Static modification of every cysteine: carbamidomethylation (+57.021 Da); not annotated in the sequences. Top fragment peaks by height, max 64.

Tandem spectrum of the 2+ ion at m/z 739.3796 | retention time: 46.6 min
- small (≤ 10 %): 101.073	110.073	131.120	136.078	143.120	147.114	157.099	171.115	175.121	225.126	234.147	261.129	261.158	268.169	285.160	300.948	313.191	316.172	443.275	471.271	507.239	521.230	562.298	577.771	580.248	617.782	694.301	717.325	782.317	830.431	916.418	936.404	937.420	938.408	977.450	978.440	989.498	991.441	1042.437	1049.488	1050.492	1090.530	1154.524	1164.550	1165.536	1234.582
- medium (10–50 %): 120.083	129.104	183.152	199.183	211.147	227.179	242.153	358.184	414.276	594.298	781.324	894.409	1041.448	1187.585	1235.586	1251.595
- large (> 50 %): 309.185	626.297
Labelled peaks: 129.104 is y1-H2O | 147.114 is y1 | 199.183 is a2 | 227.179 is b2 | 261.158 is y2 | 358.184 is internal PLM[+15.9949] | 471.271 is internal IPLM[+15.9949] | 521.230 is y9++ | 577.771 is y10++ | 580.248 is y5 | 594.298 is y11-CH4SO++ | 617.782 is y11-NH3++ | 626.297 is y11++ | 717.325 is y7-CH4SO | 781.324 is y7 | 894.409 is y8 | 977.450 is y9-CH4SO | 1041.448 is y9 | 1090.530 is y10-CH4SO | 1154.524 is y10 | 1187.585 is y11-CH4SO | 1251.595 is y11
Possible sequences:
1) LIPLM[+15.9949]ISNGM[+15.9949]DNK [90%]
PTMs: oxidation on M5 and oxidation on M10 | Elemental formula: C62H108N16O21S2 | Monoisotopic mass: 1476.7316 Da | Precursor error: +8.8 ppm | Share of listed intensity explained: 47% | Backbone bonds with an ion: 8 of 12 | Protein match: dTDP-glucose 4,6-dehydratase (rfbB, A0AAW9K6B7) | Protein's organism: Carnobacterium maltaromaticum | Precursor neutral mass: 1476.745 Da

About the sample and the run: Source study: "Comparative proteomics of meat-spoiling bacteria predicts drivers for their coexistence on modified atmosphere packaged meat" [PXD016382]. Experimental condition: material: bacterial cells; medium: meat simulation medium; time: exponential growth phase. The protein sample was treated with trypsin for digestion. Data were collected with HCD fragmentation on Q Exactive HF-X.